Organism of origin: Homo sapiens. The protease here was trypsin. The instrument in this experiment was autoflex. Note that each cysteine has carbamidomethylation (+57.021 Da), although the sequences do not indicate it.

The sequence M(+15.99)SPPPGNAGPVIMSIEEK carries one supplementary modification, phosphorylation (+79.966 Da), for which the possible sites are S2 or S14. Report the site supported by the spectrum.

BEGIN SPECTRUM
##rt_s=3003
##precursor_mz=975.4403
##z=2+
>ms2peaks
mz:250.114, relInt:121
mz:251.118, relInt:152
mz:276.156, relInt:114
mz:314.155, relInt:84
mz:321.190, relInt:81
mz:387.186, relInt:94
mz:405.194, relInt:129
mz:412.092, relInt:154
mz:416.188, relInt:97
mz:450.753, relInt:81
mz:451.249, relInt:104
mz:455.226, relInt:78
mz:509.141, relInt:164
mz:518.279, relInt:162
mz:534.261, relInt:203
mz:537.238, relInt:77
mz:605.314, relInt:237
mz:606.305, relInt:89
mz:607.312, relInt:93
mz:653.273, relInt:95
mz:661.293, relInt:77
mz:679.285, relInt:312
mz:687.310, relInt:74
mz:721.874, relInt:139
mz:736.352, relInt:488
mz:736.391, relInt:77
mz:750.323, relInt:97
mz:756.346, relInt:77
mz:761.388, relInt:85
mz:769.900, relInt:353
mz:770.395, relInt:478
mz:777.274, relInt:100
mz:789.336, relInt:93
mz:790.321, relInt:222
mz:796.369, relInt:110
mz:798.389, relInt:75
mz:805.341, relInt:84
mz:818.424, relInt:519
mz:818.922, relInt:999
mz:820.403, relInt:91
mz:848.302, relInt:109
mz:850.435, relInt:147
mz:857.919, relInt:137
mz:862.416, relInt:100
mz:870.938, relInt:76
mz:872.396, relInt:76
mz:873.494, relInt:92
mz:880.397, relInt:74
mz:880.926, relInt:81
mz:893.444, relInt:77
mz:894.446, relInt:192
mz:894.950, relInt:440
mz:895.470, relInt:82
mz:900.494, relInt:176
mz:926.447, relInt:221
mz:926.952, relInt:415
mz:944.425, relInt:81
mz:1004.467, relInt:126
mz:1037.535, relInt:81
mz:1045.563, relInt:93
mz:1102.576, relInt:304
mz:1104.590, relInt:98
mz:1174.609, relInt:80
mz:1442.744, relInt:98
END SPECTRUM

The evidence from y6 at 736.352, y15^2 at 769.900 and y16^2 at 818.424 fits S2 and not S14. S2 bears the modification, and the peptide is M(+15.99)S(+79.97)PPPGNAGPVIMSIEEK.

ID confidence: almost certain
Matched peaks: 276.156: y2 | 387.186: y3-H2O | 405.194: y3 | 412.092: b3 | 509.141: b4 | 518.279: y4 | 605.314: y5 | 679.285: b7-H3PO4 | 736.352: y6 | 750.323: b8-H3PO4 | 761.388: y15-NH3^2 | 769.900: y15^2 | 770.395: y15^2 13C | 777.274: b7 | 818.424: y16^2 | 818.922: y16^2 13C | 848.302: b8 | 926.447: precursor-H3PO4^2 | 926.952: precursor-H3PO4^2 13C | 1045.563: y9 | 1102.576: y10